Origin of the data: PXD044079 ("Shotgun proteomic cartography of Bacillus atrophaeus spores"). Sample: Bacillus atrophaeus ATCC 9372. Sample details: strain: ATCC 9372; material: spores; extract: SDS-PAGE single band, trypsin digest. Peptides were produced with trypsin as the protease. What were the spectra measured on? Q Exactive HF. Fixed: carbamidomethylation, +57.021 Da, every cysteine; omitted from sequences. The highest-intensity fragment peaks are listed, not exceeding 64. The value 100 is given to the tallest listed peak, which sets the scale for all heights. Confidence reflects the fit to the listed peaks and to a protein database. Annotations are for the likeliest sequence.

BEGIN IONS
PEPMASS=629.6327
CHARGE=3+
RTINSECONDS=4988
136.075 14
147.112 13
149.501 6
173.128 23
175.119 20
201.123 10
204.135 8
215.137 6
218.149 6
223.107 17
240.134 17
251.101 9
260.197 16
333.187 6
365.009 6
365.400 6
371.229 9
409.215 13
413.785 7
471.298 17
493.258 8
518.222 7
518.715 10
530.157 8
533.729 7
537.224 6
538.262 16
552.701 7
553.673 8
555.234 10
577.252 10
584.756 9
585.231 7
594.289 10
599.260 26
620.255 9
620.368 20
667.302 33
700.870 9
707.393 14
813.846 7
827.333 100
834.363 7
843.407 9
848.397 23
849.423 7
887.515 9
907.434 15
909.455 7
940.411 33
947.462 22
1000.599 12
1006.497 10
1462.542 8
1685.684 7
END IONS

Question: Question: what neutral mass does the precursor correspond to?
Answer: Take the m/z, subtract 1.00728, multiply what remains by 3, and you get 1885.876 Da.

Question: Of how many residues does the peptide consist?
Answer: Number of residues: 15.

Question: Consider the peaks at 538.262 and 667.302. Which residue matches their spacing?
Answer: The distance between the peaks is 129.040, which fits the residue mass of glutamate (E), 129.043.

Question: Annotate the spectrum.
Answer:
y1: 175.119
b3: 371.229
y3: 409.215
y4: 538.262
y5: 667.302
y6: 827.333
b7: 848.397
y7: 940.411
b8: 947.462

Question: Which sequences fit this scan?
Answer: LKEMMTNVICEESFR
Conf.: 99%